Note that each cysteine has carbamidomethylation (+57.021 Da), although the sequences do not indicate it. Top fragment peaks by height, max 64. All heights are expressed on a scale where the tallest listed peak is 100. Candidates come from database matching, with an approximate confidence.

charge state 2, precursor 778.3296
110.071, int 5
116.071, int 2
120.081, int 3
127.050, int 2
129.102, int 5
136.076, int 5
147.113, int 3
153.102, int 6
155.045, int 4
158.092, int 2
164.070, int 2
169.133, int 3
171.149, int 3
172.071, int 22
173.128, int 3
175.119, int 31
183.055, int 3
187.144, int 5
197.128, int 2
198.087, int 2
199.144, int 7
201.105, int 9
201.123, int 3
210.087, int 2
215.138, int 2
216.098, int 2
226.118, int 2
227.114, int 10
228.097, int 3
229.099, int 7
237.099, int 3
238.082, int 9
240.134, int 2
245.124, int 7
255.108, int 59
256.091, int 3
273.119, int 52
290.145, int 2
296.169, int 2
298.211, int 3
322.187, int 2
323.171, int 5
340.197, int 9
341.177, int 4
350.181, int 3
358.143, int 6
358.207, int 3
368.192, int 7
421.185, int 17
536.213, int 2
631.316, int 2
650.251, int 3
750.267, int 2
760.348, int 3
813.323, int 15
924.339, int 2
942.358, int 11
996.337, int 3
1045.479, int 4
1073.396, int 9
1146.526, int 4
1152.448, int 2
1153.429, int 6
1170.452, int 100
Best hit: GNTIPMEYNDMDR (99%)
Elemental formula: C63H98N18O24S2; Calculated monoisotopic mass: 1554.6443 Da; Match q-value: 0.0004; Precursor neutral mass: 1554.645 Da
Peak labels:
  175.119 y1
  290.145 y2
  421.185 y3
  536.213 y4
  650.251 y5
  813.323 y6
  942.358 y7
  1073.396 y8
  1170.452 y9
  172.071 b2
  273.119 b3
  158.092 y1-17
  1152.448 y9-18
  1153.429 y9-17
  155.045 b2-17
  255.108 b3-18
  256.091 b3-17
  368.192 b4-18
  245.124 a3
  187.144 int. TI-28
  197.128 int. TI-18
  198.087 int. NT-18
  201.105 int. PM-28
  215.138 int. TI
  216.098 int. NT
  229.099 int. PM
  358.143 int. PME
  136.076 immonium Y

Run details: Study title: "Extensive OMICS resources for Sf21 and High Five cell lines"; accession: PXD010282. The study's record names Spodoptera frugiperda and Trichoplusia ni. Experimental condition: strain: Sf21; material: cells; extract: tryptic peptides, high pH reversed-phase prefractionated; method: MaxQuant Andromeda peak list, HCD FTMS. enzyme=trypsin. Multiply charged fragments may be listed at their singly charged m/z, since the data were charge-deconvoluted.